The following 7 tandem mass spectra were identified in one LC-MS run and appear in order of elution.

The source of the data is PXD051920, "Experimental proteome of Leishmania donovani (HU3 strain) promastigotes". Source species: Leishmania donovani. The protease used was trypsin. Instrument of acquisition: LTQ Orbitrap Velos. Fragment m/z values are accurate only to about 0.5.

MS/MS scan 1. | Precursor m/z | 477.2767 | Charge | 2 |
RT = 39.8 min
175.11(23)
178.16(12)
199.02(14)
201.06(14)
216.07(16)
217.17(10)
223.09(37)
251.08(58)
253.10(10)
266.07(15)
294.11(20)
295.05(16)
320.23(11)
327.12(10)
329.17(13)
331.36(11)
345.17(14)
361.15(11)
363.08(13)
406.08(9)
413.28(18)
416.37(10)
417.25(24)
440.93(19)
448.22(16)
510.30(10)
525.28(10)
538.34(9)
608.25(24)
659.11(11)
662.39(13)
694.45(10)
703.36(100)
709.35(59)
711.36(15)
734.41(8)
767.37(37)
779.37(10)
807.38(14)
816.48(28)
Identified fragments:
703.36 → y7
251.08 → b2
223.09 → a2
816.48 → y8
807.38 → b8
694.45 → b7
416.37 → y4
538.34 → b5
Peptide call: HLGETGVLK
Confidence: secure
Close rivals: none
Chemical formula: C42H72N12O13
Taxon: Leishmania donovani

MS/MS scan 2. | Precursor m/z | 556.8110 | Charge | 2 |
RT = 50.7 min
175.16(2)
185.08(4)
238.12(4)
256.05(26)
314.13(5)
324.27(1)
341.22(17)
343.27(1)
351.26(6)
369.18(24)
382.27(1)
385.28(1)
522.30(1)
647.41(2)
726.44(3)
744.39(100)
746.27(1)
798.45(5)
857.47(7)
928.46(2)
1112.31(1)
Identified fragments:
744.39 → y7
256.05 → b3
369.18 → b4
341.22 → a4
857.47 → y8
351.26 → b4-18
185.08 → b2
238.12 → b3-18
726.44 → y7-18
928.46 → y9
647.41 → y6
175.16 → y1
Peptide call: SPALPTQTAAR
Confidence: secure
Close rivals: none
Chemical formula: C47H81N15O16

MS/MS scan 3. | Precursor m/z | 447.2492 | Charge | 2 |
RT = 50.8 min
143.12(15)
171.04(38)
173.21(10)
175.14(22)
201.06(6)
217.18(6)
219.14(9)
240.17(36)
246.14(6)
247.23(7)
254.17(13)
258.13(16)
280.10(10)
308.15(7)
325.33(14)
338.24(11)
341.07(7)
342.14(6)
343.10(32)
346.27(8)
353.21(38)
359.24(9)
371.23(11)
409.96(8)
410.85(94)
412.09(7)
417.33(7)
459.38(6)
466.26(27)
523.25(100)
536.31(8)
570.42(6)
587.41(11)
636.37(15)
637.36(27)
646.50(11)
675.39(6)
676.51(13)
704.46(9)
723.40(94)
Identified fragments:
523.25 → y4
723.40 → y6
353.21 → b4-18 or y6-18^2
171.04 → b2
240.17 → b3-18
466.26 → y3
175.14 → y1
258.13 → b3
143.12 → a2
636.37 → y5
371.23 → b4
338.24 → y2
Peptide call: VASLGQYR
Confidence: secure
Close rivals: none
Chemical formula: C39H64N12O12
Taxon: Leishmania donovani

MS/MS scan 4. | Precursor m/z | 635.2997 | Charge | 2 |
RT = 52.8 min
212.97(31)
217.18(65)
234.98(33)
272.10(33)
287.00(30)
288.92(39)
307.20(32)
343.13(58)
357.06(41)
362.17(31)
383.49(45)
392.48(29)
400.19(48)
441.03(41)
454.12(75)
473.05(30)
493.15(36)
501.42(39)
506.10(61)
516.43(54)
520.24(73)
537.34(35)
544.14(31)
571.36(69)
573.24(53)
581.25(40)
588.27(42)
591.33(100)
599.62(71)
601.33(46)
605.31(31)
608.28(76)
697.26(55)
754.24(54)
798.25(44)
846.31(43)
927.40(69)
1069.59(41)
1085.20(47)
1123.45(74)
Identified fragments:
454.12 → y3
1123.45 → b9
927.40 → y7
343.13 → b3
697.26 → y5
573.24 → b5
798.25 → y6
307.20 → y2
Peptide call: LTQETDQFC[+57.0215]K
Confidence: secure
Close rivals: none
Chemical formula: C53H84N14O20S

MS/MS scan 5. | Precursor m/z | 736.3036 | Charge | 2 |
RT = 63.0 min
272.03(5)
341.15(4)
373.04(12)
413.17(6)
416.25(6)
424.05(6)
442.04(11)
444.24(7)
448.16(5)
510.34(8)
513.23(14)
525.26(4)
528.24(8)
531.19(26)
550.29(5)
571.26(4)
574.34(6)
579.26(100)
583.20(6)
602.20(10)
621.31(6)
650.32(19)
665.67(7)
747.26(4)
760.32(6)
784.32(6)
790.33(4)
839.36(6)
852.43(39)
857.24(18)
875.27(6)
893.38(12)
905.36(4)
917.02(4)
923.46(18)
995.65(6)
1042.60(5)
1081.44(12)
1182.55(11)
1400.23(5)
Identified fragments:
579.26 → y4
852.43 → y7
531.19 → b5-18
650.32 → y5
923.46 → y8
1081.44 → y10
893.38 → b9
373.04 → b3-18
1182.55 → y11
602.20 → b6-18
875.27 → b9-18
272.03 → b2-18
905.36 → y8-18
Peptide call: EC[+57.0215]TSAADSAPC[+57.0215]FR
Confidence: secure
Close rivals: none
Chemical formula: C58H90N18O23S2
Taxon: Leishmania donovani

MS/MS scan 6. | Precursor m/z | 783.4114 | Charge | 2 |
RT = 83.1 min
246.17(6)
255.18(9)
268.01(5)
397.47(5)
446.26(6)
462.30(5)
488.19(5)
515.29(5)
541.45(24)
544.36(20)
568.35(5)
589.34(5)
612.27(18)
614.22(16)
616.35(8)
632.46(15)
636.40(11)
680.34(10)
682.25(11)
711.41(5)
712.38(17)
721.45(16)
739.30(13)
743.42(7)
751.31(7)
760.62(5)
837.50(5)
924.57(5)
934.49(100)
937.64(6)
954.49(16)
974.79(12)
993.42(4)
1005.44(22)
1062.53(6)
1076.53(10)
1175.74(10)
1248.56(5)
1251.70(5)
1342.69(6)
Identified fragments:
934.49 → y10
1005.44 → y11
544.36 → b5-17
612.27 → y6
712.38 → b7-17
954.49 → b10
614.22 → b6-18
632.46 → b6
1076.53 → y12
1175.74 → y13
246.17 → y2
462.30 → a4
515.29 → y5
711.41 → b7-18
837.50 → y9
Peptide call: QYVVAAPGPAPPGDAR
Confidence: secure
Close rivals: none
Chemical formula: C70H108N20O21

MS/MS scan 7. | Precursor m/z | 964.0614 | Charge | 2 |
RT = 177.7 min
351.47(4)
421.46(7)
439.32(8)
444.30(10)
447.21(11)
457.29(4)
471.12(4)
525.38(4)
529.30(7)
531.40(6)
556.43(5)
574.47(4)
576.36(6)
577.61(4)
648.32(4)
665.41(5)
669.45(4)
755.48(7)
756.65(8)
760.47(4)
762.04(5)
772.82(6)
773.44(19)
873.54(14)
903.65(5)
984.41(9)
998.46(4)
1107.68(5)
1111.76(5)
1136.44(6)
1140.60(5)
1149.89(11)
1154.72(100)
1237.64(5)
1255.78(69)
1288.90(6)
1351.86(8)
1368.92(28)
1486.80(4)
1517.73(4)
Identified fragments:
1154.72 → y11
1255.78 → y12
1368.92 → y13
773.44 → b7
873.54 → y8
447.21 → y4
1149.89 → b11-18
529.30 → y10^2
755.48 → b7-18
576.36 → y5
531.40 → a5
760.47 → y7
Peptide call: FVAQLLTPALIIAETNGR
Confidence: probable
Close rivals: none
Chemical formula: C88H147N23O25